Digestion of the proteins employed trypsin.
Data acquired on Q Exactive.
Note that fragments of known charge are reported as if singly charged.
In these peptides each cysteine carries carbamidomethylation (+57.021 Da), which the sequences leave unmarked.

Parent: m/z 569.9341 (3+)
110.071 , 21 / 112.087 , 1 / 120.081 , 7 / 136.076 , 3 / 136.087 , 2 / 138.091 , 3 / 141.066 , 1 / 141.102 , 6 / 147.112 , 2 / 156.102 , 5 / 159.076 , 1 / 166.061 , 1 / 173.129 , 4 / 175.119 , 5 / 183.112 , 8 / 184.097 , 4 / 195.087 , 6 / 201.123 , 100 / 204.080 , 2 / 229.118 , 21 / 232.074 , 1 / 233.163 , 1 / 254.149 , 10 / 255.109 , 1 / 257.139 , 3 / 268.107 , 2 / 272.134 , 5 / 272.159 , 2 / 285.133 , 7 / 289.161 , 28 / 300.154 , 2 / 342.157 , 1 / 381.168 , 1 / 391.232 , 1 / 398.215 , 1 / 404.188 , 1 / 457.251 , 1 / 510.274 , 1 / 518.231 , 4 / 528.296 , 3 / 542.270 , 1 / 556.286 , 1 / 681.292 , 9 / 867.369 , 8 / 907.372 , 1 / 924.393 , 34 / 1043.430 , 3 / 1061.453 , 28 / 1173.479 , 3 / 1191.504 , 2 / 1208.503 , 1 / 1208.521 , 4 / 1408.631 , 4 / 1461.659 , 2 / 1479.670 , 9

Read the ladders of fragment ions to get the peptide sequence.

The precursor sits at m/z 569.9341 with charge 3+, so the neutral mass is 1706.780 Da.

Here is the y series, read from the C-terminus and starting from water plus a proton (19.018):
y1 175.119: +156.101 = R
y2 289.161: +114.042 = N
y3 404.188: +115.027 = D
y4 518.231: +114.043 = N
y5 681.292: +163.061 = Y
y6 867.369: +186.077 = W
y7 924.393: +57.024 = G
y8 1061.453: +137.060 = H
y9 1208.521: +147.068 = F
y11 1408.631: +200.110 = a gap that could be L/I + S, or T + V
y12 1479.670: +71.039 = A
From: last y ion; to: whole peptide (MH+); difference: 228.12 = a gap that could be D + L/I, or E + V

With a proton (1.007) as the starting point, the b ladder from the N-terminus reads:
b2 229.118: +228.111 = a gap that could be D + L/I, or E + V, or M + P
b3 300.154: +71.036 = A

From these steps alone: [228.111 Da]A[200.110 Da]FHGWYNDNR.

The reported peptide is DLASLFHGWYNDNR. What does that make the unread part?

The gap of 228.111 is DL, calculated 228.111.
The gap of 200.110 is SL, calculated 200.116.
The whole peptide comes to 1706.780 Da, against 1706.780 measured.

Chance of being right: 0.99
Matched peaks:
* 175.119 = y1
* 289.161 = y2
* 404.188 = y3
* 518.231 = y4
* 681.292 = y5
* 867.369 = y6
* 924.393 = y7
* 1061.453 = y8
* 1208.521 = y9
* 1408.631 = y11
* 1479.670 = y12
* 229.118 = b2
* 300.154 = b3
* 272.134 = y2-NH3
* 907.372 = y7-NH3
* 1191.504 = y9-NH3
* 1461.659 = y12-H2O
* 201.123 = a2
* 272.159 = a3
* 141.066 = internal AS-H2O
* 159.076 = internal AS
* 195.087 = internal HG
* 257.139 = internal FH-CO
* 285.133 = internal FH
* 342.157 = internal FHG
* 381.168 = internal HGW
* 398.215 = internal LFH
* 110.071 = imm. H
* 112.087 = imm. R-NH3
* 120.081 = imm. F
* 136.076 = imm. Y